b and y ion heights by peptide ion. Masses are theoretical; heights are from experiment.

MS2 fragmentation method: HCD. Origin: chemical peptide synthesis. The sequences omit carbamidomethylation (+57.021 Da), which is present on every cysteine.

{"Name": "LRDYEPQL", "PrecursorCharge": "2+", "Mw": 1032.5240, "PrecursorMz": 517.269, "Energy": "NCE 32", "mz_array": [132.1019, 260.1605, 270.1924, 339.1663, 357.2133, 385.2194, 387.6927, 548.2827, 649.3192, 677.3253, 774.3781, 902.4366], "intensity_array": [7, 2, 2, 3, 10, 5, 5, 12, 20, 100, 7, 13], "assignment": ["y1", "y2", "b2", "b5++", "y3", "b3", "b6++", "b4", "y5", "b5", "b6", "b7"]}

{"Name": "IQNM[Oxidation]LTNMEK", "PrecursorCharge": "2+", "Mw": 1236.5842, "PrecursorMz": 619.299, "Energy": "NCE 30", "mz_array": [147.1128, 242.1499, 276.1554, 356.1928, 407.1959, 441.7066, 498.7281, 503.2282, 521.2388, 562.7574, 622.2865, 717.3600, 735.3705, 831.4029, 882.4059, 962.4434, 996.4489, 1124.5074], "intensity_array": [20, 54, 9, 13, 11, 2, 4, 7, 20, 18, 37, 2, 28, 2, 19, 4, 100, 10], "assignment": ["y1", "b2", "y2", "b3", "y3", "y7++", "y8++", "b4", "y4", "y9++", "y5", "b6", "y6", "b7", "y7", "b8", "y8", "y9"]}

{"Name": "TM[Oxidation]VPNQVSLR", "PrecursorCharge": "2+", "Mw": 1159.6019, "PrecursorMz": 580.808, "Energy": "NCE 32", "mz_array": [175.1190, 249.0903, 348.1588, 375.2350, 407.2325, 456.7667, 474.3035, 602.3621, 716.4050, 813.4577, 912.5261], "intensity_array": [2, 59, 13, 4, 9, 4, 2, 2, 4, 100, 26], "assignment": ["y1", "b2", "b3", "y3", "y7++", "y8++", "y4", "y5", "y6", "y7", "y8"]}

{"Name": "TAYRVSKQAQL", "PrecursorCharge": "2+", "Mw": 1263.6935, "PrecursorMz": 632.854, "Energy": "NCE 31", "mz_array": [173.0921, 260.1605, 331.1976, 459.2562, 467.7589, 492.2565, 503.2774, 546.8116, 567.3067, 591.3250, 678.3569, 806.4519, 934.5105, 1005.5476], "intensity_array": [49, 44, 22, 50, 54, 22, 66, 16, 83, 35, 58, 71, 98, 100], "assignment": ["b2", "y2", "y3", "y4", "b8++", "b4", "b9++", "y9++", "b10++", "b5", "b6", "b7", "b8", "b9"]}

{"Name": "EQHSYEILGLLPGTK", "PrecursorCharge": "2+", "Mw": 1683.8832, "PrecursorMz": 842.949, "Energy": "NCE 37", "mz_array": [147.1128, 248.1605, 305.1819, 395.1674, 402.2347, 482.1994, 515.3188, 628.4028, 645.2627, 685.4243, 774.3053, 798.5084, 887.3893, 1000.4734, 1057.4949, 1170.5790, 1203.6984, 1290.7303], "intensity_array": [8, 15, 13, 17, 100, 6, 9, 2, 2, 9, 14, 4, 7, 4, 11, 5, 3, 4], "assignment": ["y1", "y2", "y3", "b3", "y4", "b4", "y5", "y6", "b5", "y7", "b6", "y8", "b7", "b8", "b9", "b10", "y11", "y12"]}

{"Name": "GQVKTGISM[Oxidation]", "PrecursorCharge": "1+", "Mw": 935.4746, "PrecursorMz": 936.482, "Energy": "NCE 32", "mz_array": [166.0532, 186.0873, 253.0853, 285.1557, 366.1693, 413.2507, 514.2984, 524.2385, 571.3198, 652.3334, 684.4039, 751.4019, 771.4359], "intensity_array": [6, 100, 30, 67, 4, 24, 63, 18, 37, 48, 64, 16, 21], "assignment": ["y1", "b2", "y2", "b3", "y3", "b4", "b5", "y5", "b6", "y6", "b7", "y7", "b8"]}

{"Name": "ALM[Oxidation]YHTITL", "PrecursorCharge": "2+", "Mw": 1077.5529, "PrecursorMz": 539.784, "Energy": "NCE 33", "mz_array": [132.1019, 185.1284, 233.1496, 316.6467, 332.1638, 367.1705, 474.2364, 495.2272, 504.2652, 584.3402, 632.2861, 733.3338, 747.4036, 846.4178, 894.4390, 947.4655], "intensity_array": [59, 37, 100, 4, 17, 13, 3, 4, 3, 11, 22, 46, 10, 19, 27, 10], "assignment": ["y1", "b2", "y2", "b5++", "b3", "b6++", "b8++", "b4", "y8++", "y5", "b5", "b6", "y6", "b7", "y7", "b8"]}

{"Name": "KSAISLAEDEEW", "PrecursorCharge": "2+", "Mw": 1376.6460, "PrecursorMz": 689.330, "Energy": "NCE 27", "mz_array": [205.0972, 216.1343, 287.1714, 334.1397, 400.2554, 458.2427, 463.1823, 487.2875, 522.7640, 578.2093, 587.2853, 600.3715, 671.4086, 707.2519, 778.2890, 800.4512, 891.3730, 915.4782, 978.4051, 1044.5208, 1173.5634], "intensity_array": [100, 2, 3, 14, 28, 4, 2, 9, 5, 3, 3, 27, 22, 3, 5, 22, 2, 27, 4, 48, 95], "assignment": ["y1", "b2", "b3", "y2", "b4", "b9++", "y3", "b5", "b10++", "y4", "b11++", "b6", "b7", "y5", "y6", "b8", "y7", "b9", "y8", "b10", "b11"]}

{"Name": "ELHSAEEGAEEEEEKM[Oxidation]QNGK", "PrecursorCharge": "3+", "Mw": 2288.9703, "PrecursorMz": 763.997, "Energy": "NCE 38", "mz_array": [147.1128, 204.1343, 318.1772, 380.1928, 427.1880, 446.2358, 467.2249, 527.2278, 538.2620, 593.2712, 667.3046, 721.3661, 796.3472, 850.4088, 853.3687, 924.4058, 979.4513, 1053.4484], "intensity_array": [24, 79, 28, 100, 8, 22, 28, 7, 22, 35, 39, 24, 9, 19, 49, 54, 25, 30], "assignment": ["y1", "y2", "y3", "b3", "b8++", "y4", "b4", "b10++", "b5", "y5", "b6", "y6", "b7", "y7", "b8", "b9", "y8", "b10"]}

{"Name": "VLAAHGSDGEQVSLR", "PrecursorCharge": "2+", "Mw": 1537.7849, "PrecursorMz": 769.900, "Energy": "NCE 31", "mz_array": [175.1190, 213.1598, 284.1969, 355.2340, 375.2350, 474.3035, 492.2929, 549.3143, 592.7864, 602.3621, 628.3049, 636.3464, 663.8235, 720.3655, 751.3734, 788.4261, 903.4531, 937.4374, 990.4850, 1047.5065, 1065.4960, 1184.5654, 1255.6025, 1326.6396], "intensity_array": [8, 21, 24, 6, 6, 2, 14, 7, 81, 7, 28, 2, 48, 18, 7, 28, 9, 2, 21, 100, 2, 35, 12, 10], "assignment": ["y1", "b2", "b3", "b4", "y3", "y4", "b5", "b6", "y11++", "y5", "y12++", "b7", "y13++", "y14++", "b8", "y7", "y8", "b10", "y9", "y10", "b11", "y11", "y12", "y13"]}

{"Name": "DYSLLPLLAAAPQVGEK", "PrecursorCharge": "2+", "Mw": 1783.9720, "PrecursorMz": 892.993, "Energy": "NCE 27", "mz_array": [279.0975, 333.1768, 366.1296, 432.2453, 479.2137, 592.2977, 597.3481, 653.8901, 657.3566, 689.3505, 728.3937, 799.4308, 802.4345, 870.4680, 915.5186, 983.5520, 986.5557, 1057.5928, 1096.6361, 1128.6299, 1193.6888, 1306.7729], "intensity_array": [6, 4, 16, 3, 24, 19, 14, 5, 29, 2, 15, 16, 3, 22, 3, 9, 2, 2, 3, 1, 100, 6], "assignment": ["b2", "y3", "b3", "y4", "b4", "b5", "y12++", "y13++", "y6", "b6", "y7", "y8", "b7", "y9", "b8", "y10", "b9", "b10", "y11", "b11", "y12", "y13"]}

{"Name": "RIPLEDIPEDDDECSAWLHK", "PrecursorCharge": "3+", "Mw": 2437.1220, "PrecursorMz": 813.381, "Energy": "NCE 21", "mz_array": [147.1128, 270.1924, 284.1717, 362.7030, 397.2558, 419.2451, 451.2211, 480.3293, 515.7424, 573.2559, 583.3351, 609.3719, 630.7693, 654.3722, 688.2828, 704.8332, 724.3988, 741.4042, 769.3545, 801.3304, 837.4828, 849.3698, 857.8725, 892.8858, 901.4349, 915.3860, 928.4044, 1021.4440, 1030.4774, 1063.5782, 1077.9861, 1084.9757, 1145.5044, 1146.5155, 1178.6052, 1260.5314, 1293.6321, 1375.5583, 1408.6591, 1504.6010, 1537.7017, 1601.6537], "intensity_array": [11, 7, 14, 4, 10, 4, 6, 2, 12, 11, 9, 4, 11, 5, 13, 2, 43, 10, 6, 100, 81, 4, 17, 2, 10, 2, 6, 7, 5, 5, 8, 3, 4, 14, 4, 4, 4, 5, 5, 3, 3, 8], "assignment": ["y1", "b2", "y2", "b6++", "y3", "b7++", "y7++", "b4", "y8++", "y9++", "y4", "b5", "y10++", "y5", "y11++", "b12++", "b6", "y6", "b13++", "y13++", "b7", "b14++", "y14++", "b15++", "y7", "y15++", "b16++", "b17++", "y8", "b9", "b18++", "y18++", "y9", "b19++", "b10", "y10", "b11", "y11", "b12", "y12", "b13", "y13"]}